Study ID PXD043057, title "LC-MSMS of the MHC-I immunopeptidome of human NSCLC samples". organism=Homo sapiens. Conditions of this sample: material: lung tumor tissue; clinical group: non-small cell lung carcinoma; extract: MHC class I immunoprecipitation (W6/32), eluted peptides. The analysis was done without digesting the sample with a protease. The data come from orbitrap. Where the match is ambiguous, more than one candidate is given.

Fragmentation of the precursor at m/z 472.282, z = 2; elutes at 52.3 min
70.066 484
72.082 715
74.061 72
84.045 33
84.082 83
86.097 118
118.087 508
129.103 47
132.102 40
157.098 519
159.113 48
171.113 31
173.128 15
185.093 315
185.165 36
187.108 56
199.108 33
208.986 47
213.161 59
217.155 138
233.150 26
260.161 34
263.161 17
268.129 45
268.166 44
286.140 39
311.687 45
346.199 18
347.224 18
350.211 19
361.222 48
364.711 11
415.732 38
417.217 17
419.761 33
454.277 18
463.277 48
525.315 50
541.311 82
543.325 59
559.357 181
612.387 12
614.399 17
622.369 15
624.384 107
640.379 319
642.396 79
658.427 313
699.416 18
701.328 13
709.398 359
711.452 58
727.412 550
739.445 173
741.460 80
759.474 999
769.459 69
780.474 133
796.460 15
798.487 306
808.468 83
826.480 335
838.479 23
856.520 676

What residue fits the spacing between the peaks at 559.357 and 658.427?
It works out to 99.070, which fits valine (V) (residue mass 99.068).

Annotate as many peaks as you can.
immonium P: 70.07
immonium V: 72.08
immonium T: 74.06
y1+: 118.09
a2+: 157.10
int VS-CO: 159.11
int PT-CO: 171.11
b2+: 185.09
int VS: 187.11
int PT: 199.11
y2+: 217.16
b3-H2O+: 268.13
b3+: 286.14
b6-H2O++: 311.69
y8-H2O++: 419.76
int PTVR: 454.28
precursor-H2O++: 463.28
b5+: 541.31
y5+: 559.36
a6+: 612.39
b6-H2O+: 622.37
b6+: 640.38
y6+: 658.43
a7+: 699.42
b7-H2O+: 709.40
b7+: 727.41
y7-H2O+: 741.46
y7+: 759.47
a8+: 798.49
b8-H2O+: 808.47
b8+: 826.48
y8+: 856.52

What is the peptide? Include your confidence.
SPTVRVSVV
How sure: high
Not ruled out: none in contention

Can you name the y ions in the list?
y1, y2, y5, y6, y7 and y8.

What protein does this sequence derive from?
Collagen alpha-3(VI) chain (COL6A3, P12111), residues 1882 to 1890.